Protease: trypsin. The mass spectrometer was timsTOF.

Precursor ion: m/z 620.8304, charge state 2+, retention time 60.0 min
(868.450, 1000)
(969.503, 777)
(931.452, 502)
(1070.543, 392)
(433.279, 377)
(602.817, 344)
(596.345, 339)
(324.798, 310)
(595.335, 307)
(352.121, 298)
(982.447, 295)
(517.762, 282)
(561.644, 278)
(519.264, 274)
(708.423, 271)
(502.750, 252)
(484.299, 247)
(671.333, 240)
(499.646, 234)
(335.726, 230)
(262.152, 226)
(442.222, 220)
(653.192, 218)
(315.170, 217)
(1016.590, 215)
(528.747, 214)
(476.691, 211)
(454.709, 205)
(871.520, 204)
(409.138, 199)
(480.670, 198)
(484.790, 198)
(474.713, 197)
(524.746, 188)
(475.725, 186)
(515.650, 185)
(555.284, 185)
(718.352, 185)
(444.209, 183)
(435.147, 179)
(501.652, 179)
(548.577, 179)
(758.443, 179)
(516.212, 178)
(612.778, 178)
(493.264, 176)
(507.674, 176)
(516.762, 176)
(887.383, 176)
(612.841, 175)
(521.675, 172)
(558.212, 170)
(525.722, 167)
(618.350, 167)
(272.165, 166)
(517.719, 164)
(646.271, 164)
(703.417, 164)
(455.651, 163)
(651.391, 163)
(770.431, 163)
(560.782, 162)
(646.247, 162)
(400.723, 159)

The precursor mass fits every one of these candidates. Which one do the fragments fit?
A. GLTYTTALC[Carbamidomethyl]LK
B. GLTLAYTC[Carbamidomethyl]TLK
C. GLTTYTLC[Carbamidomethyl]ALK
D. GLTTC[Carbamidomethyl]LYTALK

Answer: D, GLTTC[Carbamidomethyl]LYTALK. Looking at matched b and y ions, we get 3 for A, 3 for B, 4 for C and 6 for D.

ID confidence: 99%
Explained peaks: b3 at 272.165; y5 at 595.335; y6 at 708.423; y7 at 868.450; y8 at 969.503; y9 at 1070.543